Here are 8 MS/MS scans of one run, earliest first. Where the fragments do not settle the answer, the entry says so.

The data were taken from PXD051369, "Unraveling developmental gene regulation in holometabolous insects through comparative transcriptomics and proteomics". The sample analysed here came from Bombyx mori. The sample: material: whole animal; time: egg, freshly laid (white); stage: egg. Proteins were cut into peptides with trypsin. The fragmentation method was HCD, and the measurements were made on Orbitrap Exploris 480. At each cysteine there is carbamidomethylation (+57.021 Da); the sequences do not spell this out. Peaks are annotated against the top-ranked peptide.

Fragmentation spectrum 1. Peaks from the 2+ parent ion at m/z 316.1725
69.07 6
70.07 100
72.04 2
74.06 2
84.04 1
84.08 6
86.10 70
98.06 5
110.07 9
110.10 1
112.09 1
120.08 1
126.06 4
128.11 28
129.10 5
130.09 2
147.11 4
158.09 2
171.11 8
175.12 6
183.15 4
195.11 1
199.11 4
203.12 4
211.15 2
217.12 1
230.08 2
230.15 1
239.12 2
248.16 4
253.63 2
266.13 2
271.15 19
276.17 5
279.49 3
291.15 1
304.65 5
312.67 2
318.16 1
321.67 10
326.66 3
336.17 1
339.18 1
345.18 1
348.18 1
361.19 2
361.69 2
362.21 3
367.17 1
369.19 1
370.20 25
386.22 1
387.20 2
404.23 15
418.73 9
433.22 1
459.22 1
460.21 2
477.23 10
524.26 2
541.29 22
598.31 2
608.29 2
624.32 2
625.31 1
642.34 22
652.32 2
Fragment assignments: no ion series assigned
Shortlist: none found
Measured neutral mass: 630.330 Da

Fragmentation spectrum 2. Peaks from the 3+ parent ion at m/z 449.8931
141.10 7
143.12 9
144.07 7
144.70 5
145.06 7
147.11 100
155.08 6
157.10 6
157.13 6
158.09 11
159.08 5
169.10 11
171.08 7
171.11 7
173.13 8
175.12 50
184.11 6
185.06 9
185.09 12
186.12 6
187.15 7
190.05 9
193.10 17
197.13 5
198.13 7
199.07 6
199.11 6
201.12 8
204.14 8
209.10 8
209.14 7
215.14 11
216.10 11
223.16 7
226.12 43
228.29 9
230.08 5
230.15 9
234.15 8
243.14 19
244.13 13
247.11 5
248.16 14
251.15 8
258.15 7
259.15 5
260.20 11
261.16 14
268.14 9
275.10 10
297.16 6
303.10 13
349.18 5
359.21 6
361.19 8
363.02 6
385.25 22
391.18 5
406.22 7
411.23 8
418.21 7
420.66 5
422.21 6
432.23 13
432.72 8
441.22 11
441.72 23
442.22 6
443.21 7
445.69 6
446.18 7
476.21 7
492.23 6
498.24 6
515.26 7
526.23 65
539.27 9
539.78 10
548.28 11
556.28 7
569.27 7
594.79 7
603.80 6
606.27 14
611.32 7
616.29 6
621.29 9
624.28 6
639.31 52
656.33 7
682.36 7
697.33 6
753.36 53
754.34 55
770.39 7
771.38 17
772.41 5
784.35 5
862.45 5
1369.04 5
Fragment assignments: no ion series assigned
Shortlist: no peptide assigned
Measured neutral mass: 1346.657 Da

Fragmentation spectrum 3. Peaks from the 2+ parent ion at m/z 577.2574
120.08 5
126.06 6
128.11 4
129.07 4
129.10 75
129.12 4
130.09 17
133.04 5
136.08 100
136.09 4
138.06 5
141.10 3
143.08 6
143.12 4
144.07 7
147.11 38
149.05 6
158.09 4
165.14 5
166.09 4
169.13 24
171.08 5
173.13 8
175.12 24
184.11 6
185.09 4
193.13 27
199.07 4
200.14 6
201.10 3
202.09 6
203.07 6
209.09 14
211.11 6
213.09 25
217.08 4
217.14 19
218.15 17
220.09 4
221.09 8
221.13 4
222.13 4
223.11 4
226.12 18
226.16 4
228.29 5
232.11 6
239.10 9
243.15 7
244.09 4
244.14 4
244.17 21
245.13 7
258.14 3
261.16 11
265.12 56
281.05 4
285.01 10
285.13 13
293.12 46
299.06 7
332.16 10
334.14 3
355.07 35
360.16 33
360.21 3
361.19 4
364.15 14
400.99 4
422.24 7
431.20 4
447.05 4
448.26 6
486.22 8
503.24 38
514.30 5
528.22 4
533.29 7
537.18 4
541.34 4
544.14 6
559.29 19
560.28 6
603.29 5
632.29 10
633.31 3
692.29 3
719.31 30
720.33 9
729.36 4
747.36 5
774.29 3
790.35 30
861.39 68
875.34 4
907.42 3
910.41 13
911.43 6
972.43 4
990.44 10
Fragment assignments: 175.12 = y1 +R; 503.24 = y4 +PCA; 632.29 = y5 +E; 719.31 = y6 +S; 360.16 = y6^2; 790.35 = y7 +A; 861.39 = y8 +A; 431.20 = y8^2; 990.44 = y9 +E; 293.12 = b2 +YE; 364.15 = b3 +A; 158.09 = y1-NH3; 486.22 = y4-NH3; 972.43 = y9-H2O; 265.12 = a2; 129.12 = imm(R); 133.04 = imm(C(cam)); 136.08 = imm(Y)
Shortlist:
#1 YEAASEPCAR (prob. 0.90)
Mods: only the fixed ones | Formula: C47H72N14O18S | Species: Bombyx mori | Measured neutral mass: 1152.500 Da

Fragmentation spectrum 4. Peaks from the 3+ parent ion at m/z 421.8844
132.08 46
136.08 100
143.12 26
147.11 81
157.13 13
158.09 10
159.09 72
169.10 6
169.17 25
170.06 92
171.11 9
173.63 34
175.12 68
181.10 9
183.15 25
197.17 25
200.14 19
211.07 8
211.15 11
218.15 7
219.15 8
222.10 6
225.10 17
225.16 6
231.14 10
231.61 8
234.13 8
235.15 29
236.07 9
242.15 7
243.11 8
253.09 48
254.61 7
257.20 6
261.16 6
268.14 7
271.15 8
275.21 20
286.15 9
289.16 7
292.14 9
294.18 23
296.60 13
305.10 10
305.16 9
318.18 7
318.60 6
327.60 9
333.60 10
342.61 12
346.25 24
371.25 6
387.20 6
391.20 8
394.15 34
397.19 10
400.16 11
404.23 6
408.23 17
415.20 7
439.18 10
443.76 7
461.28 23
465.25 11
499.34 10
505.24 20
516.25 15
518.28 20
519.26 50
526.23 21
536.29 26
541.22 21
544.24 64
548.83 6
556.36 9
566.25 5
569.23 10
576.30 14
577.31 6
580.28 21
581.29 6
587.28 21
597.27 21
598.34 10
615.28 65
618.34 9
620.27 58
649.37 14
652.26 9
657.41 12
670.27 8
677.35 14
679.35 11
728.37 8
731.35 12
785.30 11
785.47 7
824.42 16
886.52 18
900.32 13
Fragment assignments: 147.11 = y1 +K; 294.18 = y2 +F; 408.23 = y3 +N; 536.29 = y4 +Q; 649.37 = y5 +L; 286.15 = b2 +ER; 415.20 = b3 +E; 544.24 = b4 +E; 615.28 = b5 +A; 391.20 = y3-NH3; 518.28 = y4-H2O; 519.26 = y4-NH3; 268.14 = b2-H2O; 397.19 = b3-H2O; 526.23 = b4-H2O; 597.27 = b5-H2O; 387.20 = a3; 516.25 = a4; 587.28 = a5
Shortlist:
#1 EREEALQNFK (prob. 0.99)
Mods: none | Formula: C54H86N16O19 | Measured neutral mass: 1262.631 Da

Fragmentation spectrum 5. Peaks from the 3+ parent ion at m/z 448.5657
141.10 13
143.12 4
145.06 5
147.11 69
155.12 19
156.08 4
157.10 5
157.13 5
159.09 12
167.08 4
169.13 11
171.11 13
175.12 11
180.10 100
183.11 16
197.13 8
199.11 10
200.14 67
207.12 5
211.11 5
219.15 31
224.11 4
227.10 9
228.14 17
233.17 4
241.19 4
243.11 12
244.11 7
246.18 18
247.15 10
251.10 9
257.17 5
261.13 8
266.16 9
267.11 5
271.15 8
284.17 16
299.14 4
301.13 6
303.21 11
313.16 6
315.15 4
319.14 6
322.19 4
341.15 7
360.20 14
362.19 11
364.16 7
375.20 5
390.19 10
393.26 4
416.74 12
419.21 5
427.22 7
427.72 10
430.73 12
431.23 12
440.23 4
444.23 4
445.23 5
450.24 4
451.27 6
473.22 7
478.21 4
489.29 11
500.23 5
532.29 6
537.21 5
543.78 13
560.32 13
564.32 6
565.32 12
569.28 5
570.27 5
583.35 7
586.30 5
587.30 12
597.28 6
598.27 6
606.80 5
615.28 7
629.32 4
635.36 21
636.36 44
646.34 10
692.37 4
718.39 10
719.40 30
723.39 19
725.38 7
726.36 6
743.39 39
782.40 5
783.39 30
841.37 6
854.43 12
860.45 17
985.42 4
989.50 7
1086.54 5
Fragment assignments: no ion series assigned
Shortlist: no peptide assigned
Measured neutral mass: 1342.675 Da

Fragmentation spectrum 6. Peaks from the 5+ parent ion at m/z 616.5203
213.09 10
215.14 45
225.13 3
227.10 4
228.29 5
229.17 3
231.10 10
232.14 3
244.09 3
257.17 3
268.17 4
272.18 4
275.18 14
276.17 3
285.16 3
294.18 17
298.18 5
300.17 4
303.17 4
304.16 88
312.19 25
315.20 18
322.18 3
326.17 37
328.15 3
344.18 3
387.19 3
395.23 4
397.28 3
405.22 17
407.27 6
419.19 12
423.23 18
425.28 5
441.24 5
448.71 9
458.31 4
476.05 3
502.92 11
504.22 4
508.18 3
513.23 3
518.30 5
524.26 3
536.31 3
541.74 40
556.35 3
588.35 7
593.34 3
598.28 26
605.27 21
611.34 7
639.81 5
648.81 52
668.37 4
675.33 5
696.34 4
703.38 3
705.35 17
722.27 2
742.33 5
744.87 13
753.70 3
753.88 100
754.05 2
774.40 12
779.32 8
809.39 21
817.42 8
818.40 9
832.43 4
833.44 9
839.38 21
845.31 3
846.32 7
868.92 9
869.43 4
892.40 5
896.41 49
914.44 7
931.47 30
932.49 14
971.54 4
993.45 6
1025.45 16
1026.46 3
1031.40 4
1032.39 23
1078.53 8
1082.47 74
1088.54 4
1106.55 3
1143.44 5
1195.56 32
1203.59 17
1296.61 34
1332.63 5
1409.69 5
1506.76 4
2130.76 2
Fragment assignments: no ion series assigned
Shortlist: no reliable match
Measured neutral mass: 3077.565 Da
Several fragments fit a peptide of similar m/z: ITEPLTLGEGPHWDER (3+), giving 215.14 = b2; 304.16 = y2; 344.18 = b3; 605.27 = y4; 839.38 = y6; 896.41 = y7; 1025.45 = y8; 1409.69 = y12

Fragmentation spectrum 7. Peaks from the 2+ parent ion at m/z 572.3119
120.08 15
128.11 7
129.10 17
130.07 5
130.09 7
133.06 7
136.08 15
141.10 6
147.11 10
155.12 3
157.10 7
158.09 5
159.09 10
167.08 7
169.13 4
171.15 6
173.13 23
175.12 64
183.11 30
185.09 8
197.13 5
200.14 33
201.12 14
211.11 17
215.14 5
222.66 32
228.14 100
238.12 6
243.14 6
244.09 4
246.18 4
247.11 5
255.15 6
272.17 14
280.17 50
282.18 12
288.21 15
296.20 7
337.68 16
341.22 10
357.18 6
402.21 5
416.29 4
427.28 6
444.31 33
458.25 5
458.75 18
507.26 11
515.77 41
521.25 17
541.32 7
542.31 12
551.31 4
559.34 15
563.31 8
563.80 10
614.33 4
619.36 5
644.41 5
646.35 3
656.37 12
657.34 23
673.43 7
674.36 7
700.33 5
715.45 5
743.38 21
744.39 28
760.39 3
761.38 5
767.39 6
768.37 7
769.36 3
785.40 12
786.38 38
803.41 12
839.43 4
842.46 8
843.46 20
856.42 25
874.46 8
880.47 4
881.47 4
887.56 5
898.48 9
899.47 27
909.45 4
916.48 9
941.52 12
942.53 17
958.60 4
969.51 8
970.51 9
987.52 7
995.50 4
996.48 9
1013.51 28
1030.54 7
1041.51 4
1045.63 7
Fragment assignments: 175.12 = y1 +R; 288.21 = y2 +L; 444.31 = y3 +R; 559.34 = y4 +D; 674.36 = y5 +D; 337.68 = y5^2; 185.09 = b2 +SP; 700.33 = b7; 856.42 = b8 +R; 969.51 = b9 +L; 158.09 = y1-NH3; 427.28 = y3-NH3; 541.32 = y4-H2O; 542.31 = y4-NH3; 657.34 = y5-NH3; 941.52 = y8-H2O; 167.08 = b2-H2O; 280.17 = b3-H2O; 157.10 = a2; 563.31 = parent-H2O^2; 563.80 = parent-NH3^2; 970.51 = b9+i
Shortlist:
#1 SPITADDRLR (prob. 0.60)
Measured neutral mass: 1142.609 Da

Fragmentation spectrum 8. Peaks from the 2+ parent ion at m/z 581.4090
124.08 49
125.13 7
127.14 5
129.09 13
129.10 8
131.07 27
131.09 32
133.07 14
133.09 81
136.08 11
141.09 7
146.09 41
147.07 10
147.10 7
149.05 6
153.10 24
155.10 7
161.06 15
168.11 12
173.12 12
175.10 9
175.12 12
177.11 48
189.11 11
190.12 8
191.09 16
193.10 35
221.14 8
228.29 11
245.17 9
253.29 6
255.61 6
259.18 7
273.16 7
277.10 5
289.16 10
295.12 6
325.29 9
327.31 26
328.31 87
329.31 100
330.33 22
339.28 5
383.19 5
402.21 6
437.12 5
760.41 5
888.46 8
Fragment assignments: no ion series assigned
Shortlist: no peptide assigned
Measured neutral mass: 1160.803 Da